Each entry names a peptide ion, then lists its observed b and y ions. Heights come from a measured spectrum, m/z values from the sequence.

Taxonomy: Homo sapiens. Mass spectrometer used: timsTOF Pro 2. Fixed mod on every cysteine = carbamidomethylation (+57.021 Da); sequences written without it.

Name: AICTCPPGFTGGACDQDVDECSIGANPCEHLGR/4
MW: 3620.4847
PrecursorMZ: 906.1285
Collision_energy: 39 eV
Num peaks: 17
345.159 61 b3+
446.207 40 b4+
491.730 12 y8++
606.237 52 b5+
611.326 44 y5+
655.817 100 y12++
857.364 54 b8+
868.409 37 y7+
907.401 66 y16++
964.915 30 y17++
1004.433 41 b9+
1028.944 79 y18++
1053.489 25 y9+
1086.458 38 y19++
1105.480 52 b10+
1166.473 83 y20++
1310.627 26 y12+

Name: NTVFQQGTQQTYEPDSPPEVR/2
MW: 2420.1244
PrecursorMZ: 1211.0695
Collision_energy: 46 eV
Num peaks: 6
462.235 100 b4+
597.336 34 y5+
684.367 76 y6+
718.352 47 b6+
896.447 61 y8+
1025.490 32 y9+

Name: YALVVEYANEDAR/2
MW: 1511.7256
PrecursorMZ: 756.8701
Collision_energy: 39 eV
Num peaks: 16
235.108 61 b2+
246.156 65 y2+
348.192 57 b3+
447.260 100 b4+
490.226 45 y4+
546.329 38 b5+
604.269 42 y5+
675.306 74 y6+
675.371 39 b6+
838.369 85 y7+
838.435 38 b7+
967.412 56 y8+
1023.515 60 b9+
1066.480 26 y9+
1165.548 31 y10+
1278.632 29 y11+

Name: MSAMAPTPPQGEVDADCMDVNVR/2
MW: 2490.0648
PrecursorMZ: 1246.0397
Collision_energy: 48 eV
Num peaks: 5
290.117 100 b3+
388.230 45 y3+
690.295 80 b7+
893.397 60 y7+
1008.424 46 y8+

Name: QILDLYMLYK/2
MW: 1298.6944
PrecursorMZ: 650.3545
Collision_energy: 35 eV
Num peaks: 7
310.176 69 y2+
423.260 80 y3+
554.301 71 y4+
717.364 63 y5+
830.448 73 y6+
945.475 62 y7+
1058.559 100 y8+

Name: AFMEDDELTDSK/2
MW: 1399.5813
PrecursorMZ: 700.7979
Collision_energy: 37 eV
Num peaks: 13
219.113 48 b2+
349.172 56 y3+
350.153 58 b3+
450.219 49 y4+
563.304 40 y5+
594.223 28 b5+
692.346 55 y6+
709.250 33 b6+
807.373 45 y7+
922.400 35 y8+
1051.443 52 y9+
1052.424 100 b9+
1182.483 65 y10+

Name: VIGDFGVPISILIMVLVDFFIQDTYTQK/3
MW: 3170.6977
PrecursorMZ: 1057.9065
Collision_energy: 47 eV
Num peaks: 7
539.282 100 y4+
589.298 85 b6+
688.366 84 b7+
755.357 59 y6+
883.416 69 y7+
996.500 44 y8+
1137.608 7 y19++

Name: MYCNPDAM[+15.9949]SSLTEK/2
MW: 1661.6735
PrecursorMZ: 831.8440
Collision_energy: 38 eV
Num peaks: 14
295.111 96 b2+
377.203 81 y3+
455.142 64 b3+
490.287 67 y4+
569.185 100 b4+
577.319 71 y5+
664.351 94 y6+
781.264 64 b6+
811.387 26 y7+
882.424 60 y8+
997.451 39 y9+
1094.503 44 y10+
1208.546 97 y11+
1368.577 6 y12+